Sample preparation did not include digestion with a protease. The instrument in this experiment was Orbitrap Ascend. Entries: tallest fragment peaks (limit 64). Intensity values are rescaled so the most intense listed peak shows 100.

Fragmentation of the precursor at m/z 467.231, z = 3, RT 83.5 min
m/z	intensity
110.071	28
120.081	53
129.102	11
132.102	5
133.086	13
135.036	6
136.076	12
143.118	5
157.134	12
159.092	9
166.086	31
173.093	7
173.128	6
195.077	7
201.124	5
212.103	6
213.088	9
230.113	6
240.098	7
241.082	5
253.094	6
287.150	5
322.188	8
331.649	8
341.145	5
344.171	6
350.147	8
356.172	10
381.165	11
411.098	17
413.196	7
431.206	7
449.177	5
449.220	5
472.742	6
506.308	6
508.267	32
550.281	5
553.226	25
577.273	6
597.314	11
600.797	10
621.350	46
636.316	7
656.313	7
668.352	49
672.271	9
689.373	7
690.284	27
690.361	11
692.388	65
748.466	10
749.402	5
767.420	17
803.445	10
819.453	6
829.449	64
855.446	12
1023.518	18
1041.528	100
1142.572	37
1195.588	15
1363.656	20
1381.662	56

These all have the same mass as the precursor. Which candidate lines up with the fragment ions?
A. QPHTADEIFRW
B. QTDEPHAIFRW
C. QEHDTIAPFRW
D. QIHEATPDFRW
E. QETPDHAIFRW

Best fit: E
Per candidate, the matched b and y ions number 4 for A, 7 for B, 4 for C, 3 for D and 9 for E.

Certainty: secure, 99%
Annotated peaks: y3 (508.267), y4 (621.350), y5 (692.388), y6 (829.449), y7^2 (472.742), y8 (1041.528), y9 (1142.572), y10^2 (636.316), b10 (1195.588), y2-NH3 (344.171), y8-H2O (1023.518), b2-H2O (240.098), b2-NH3 (241.082), b3-H2O (341.145), b5-H2O (553.226), b6-H2O (690.284), b7-H2O^2 (381.165), a2 (230.113), int. PD (213.088), int. DH (253.094), int. HAI (322.188), int. PDH (350.147), immonium H (110.071), immonium F (120.081), immonium W (159.092)